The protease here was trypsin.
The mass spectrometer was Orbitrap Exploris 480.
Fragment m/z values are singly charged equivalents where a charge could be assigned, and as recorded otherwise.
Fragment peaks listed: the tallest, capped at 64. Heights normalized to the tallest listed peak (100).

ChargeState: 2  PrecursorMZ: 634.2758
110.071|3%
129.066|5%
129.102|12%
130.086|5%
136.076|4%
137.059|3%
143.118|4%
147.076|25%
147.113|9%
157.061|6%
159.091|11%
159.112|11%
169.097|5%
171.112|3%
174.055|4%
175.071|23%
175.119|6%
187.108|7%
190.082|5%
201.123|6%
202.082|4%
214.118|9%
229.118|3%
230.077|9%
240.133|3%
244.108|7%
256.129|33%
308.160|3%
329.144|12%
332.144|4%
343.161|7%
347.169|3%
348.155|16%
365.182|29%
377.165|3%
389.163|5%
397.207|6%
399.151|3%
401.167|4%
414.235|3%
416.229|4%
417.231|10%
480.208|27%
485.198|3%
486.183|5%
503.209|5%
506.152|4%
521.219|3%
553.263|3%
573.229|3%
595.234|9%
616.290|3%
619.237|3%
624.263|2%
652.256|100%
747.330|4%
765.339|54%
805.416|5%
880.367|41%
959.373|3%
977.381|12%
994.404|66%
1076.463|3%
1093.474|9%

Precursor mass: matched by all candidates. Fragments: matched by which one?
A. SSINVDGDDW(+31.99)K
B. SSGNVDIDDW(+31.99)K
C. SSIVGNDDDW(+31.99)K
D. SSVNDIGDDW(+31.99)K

Result: D, SSVNDIGDDW(+31.99)K.

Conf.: fairly high
Fragment assignments:
  147.113 y1 +K
  365.182 y2 +W(+31.99)
  480.208 y3 +D
  595.234 y4 +D
  652.256 y5 +G
  765.339 y6 +I
  880.367 y7 +D
  994.404 y8 +N
  1093.474 y9 +V
  175.071 b2 +SS
  503.209 b5 +VND
  616.290 b6 +I
  129.102 y1-H2O
  130.086 y1-NH3
  347.169 y2-H2O
  348.155 y2-NH3
  747.330 y6-H2O
  977.381 y8-NH3
  157.061 b2-H2O
  256.129 b3-H2O
  485.198 b5-H2O
  486.183 b5-NH3
  147.076 a2
  143.118 internal IG-CO
  159.112 internal SV-CO
  169.097 internal SV-H2O
  171.112 internal IG
  187.108 internal SV
  201.123 internal DI-CO
  202.082 internal ND-CO
  214.118 internal VN
  229.118 internal DI
  230.077 internal ND
  329.144 internal VND
  343.161 internal NDI
  401.167 internal DIGD
  506.152 internal GDDW(+31.99)
  159.091 imm. W